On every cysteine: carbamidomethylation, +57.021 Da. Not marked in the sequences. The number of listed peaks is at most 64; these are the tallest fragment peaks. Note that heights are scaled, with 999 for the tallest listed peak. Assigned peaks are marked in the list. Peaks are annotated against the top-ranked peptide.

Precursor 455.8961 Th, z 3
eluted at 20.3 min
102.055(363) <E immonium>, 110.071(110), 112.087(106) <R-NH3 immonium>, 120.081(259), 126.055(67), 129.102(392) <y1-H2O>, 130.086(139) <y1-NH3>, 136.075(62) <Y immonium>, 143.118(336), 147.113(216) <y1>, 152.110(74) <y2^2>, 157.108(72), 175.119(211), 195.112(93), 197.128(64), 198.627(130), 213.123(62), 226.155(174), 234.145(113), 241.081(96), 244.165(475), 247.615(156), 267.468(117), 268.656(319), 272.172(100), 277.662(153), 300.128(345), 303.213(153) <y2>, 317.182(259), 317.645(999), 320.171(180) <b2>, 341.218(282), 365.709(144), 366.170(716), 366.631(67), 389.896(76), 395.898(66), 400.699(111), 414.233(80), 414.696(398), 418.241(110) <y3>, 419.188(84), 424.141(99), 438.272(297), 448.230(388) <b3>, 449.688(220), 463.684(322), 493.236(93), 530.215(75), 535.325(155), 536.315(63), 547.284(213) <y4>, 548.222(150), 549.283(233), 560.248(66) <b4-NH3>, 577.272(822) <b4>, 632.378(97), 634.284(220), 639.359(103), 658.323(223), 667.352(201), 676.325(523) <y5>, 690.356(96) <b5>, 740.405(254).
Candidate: RYQEIEEDRK
Estimated confidence: 0.99
Modifications: none | Elemental formula: C57H92N18O21 | Calculated mass: 1364.6684 Da | Precursor error: -1.4 ppm | Intensity explained: 29% | Cleavages seen: 8 of 9

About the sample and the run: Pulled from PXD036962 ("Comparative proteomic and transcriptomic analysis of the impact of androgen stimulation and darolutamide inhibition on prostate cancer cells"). The biological source of the sample is Homo sapiens. Conditions of this sample: strain: VCaP; material: prostate cancer cell line. Proteolysis was carried out with trypsin. Precursors were fragmented using HCD; instrument: Q Exactive Plus.